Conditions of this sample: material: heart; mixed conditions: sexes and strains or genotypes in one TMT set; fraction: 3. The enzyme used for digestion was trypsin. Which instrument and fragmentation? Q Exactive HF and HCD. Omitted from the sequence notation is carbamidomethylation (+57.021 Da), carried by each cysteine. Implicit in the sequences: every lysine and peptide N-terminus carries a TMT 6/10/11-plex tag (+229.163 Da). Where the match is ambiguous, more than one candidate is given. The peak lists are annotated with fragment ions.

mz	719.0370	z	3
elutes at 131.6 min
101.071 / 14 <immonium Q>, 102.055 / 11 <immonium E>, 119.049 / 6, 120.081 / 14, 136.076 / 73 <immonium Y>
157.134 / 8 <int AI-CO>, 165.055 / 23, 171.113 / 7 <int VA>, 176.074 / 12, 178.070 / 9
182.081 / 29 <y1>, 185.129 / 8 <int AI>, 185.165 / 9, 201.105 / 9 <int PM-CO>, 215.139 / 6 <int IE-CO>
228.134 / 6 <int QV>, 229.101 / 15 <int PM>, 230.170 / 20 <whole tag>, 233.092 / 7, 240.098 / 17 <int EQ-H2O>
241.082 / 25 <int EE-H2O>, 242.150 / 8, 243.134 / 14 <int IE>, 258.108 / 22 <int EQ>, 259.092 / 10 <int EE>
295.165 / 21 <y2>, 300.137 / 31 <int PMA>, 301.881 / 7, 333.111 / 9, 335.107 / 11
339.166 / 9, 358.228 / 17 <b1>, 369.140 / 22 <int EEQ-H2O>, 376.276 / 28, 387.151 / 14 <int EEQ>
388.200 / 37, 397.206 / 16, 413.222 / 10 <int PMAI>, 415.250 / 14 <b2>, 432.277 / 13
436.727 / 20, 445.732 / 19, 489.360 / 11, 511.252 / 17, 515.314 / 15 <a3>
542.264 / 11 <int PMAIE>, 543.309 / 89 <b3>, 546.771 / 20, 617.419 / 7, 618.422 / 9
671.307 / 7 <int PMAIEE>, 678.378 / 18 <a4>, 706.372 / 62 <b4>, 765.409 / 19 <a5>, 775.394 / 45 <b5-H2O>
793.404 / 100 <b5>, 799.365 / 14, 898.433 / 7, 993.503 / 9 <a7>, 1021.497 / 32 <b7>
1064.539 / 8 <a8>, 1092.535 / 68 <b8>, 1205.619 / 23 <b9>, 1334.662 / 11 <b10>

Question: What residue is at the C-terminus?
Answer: Y = tyrosine.

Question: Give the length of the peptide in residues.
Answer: It contains 17 residues.

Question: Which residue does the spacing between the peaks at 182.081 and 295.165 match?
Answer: For a gap of 113.084, the match is leucine or isoleucine (L/I), with residue mass 113.084.

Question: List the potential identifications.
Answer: QGQYSPMAIEEQVAVIY
Certainty: 0.99

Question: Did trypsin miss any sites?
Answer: None present.

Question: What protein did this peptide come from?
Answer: ATP synthase F(1) complex subunit alpha, mitochondrial (Atp5f1a, Q03265), residues 473 to 489.

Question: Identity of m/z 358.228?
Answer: The ion b1 accounts for m/z 358.228: the first residue (Q), charge 1+.

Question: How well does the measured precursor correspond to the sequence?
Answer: Calculated m/z: 719.0363; error: +1.0 ppm.